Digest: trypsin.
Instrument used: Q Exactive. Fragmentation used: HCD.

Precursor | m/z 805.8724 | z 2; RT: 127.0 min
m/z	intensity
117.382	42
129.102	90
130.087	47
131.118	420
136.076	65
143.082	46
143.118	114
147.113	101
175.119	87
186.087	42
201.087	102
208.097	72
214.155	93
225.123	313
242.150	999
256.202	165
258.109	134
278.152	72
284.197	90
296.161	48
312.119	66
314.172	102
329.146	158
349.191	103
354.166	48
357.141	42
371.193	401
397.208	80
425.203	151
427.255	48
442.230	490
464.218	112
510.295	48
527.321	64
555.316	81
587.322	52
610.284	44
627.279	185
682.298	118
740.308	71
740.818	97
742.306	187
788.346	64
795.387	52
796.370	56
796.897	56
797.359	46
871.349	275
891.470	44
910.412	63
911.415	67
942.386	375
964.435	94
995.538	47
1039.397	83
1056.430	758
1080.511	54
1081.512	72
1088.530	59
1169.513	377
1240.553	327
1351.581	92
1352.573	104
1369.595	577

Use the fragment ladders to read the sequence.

Precursor neutral mass is 1609.730 Da (m/z 805.8724, charge state 2+).

The y ladder begins at 19.018 (water plus a proton) and is read from the C-terminus:
y1 147.113: +128.095 = K
y2 278.152: +131.039 = M
y3 349.191: +71.039 = A
y4 464.218: +115.027 = D
y5 627.279: +163.061 = Y
y6 742.306: +115.027 = D
y7 871.349: +129.043 = E
y8 942.386: +71.037 = A
y9 1056.430: +114.044 = N
y10 1169.513: +113.083 = L/I
y11 1240.553: +71.040 = A
y12 1369.595: +129.042 = E
The last y ion falls 241.14 short of MH+, which corresponds to perhaps L/I + Q (order unknown)

b series, reading in from the N-terminus, initial value a proton (1.007):
b2 242.150: +241.143 = perhaps L/I + Q (order unknown)
b3 371.193: +129.043 = E
b4 442.230: +71.037 = A
b5 555.316: +113.086 = L/I

The steps fix <gap 241.143>EALNAEDYDAMK, where a mass stands for residues that they leave open. Any L could be I.

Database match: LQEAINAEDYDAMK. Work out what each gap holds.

LQ accounts for the 241.143 gap (calc. 241.143).
Whole peptide: calculated 1609.729 Da, measured 1609.730.

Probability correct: 0.99
Interpreted peaks: 129.102 y1-H2O, 130.087 y1-NH3, 136.076 imm(Y), 147.113 y1, 186.087 internal NA, 201.087 internal EA, 214.155 a2, 225.123 b2-NH3, 242.150 b2, 258.109 internal QE, 278.152 y2, 296.161 internal EAI-H2O, 314.172 internal EAI, 329.146 internal QEA, 349.191 y3, 354.166 b3-NH3, 371.193 b3, 425.203 b4-NH3, 442.230 b4, 464.218 y4, 527.321 a5, 555.316 b5, 627.279 y5, 740.818 y13-NH3++, 742.306 y6, 797.359 p-NH3++, 871.349 y7, 942.386 y8, 1039.397 y9-NH3, 1056.430 y9, 1169.513 y10, 1240.553 y11, 1351.581 y12-H2O, 1352.573 y12-NH3, 1369.595 y12